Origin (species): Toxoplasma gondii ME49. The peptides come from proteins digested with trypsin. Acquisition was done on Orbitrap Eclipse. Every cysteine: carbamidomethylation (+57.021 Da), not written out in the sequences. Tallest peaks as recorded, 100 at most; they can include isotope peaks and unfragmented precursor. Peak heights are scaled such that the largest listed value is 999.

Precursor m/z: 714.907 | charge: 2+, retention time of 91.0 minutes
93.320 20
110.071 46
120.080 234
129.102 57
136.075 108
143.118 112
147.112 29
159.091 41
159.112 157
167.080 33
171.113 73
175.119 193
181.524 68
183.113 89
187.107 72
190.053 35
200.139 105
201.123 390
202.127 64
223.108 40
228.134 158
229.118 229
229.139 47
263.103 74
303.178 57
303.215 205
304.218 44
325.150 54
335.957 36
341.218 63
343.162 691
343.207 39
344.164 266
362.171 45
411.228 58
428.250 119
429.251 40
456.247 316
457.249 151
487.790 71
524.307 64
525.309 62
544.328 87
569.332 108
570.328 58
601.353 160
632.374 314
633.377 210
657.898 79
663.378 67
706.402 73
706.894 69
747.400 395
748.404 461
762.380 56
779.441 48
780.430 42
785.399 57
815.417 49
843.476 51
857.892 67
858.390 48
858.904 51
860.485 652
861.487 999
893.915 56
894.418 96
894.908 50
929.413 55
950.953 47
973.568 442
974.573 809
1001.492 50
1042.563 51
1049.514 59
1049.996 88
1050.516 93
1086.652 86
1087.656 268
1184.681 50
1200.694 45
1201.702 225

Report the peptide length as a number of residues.
Its length is 12 residues.

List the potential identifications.
#1 DLNLLLDSLEKR (prob. 0.99)

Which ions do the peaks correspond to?
343.162 b3+, 860.485 y7+, 973.568 y8+, 747.400 y6+, 201.123 a2+, 456.247 b4+, 632.374 y5+, 344.164 b3+ 13C, 229.118 b2+, 633.377 y5+ 13C, 303.215 y2+, 175.119 y1+, 457.249 b4+ 13C, 428.250 a4+, 569.332 b5+, 1086.652 y9+, 202.127 a2+ 13C, 341.218 internal LNL, 325.150 b3-H2O+, 1200.694 y10+, 304.218 y2+ 13C, 429.251 a4+ 13C

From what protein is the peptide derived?
Tryptophan--tRNA ligase, cytoplasmic (TGME49_288360, A0A125YPR4), residues 340 to 351.

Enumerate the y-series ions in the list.
y1, y2, y5, y6, y7, y8, y9 and y10.

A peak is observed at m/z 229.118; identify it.
The peak at m/z 229.118 comes from b2+, that is, the first 2 residues (DL), charge 1+.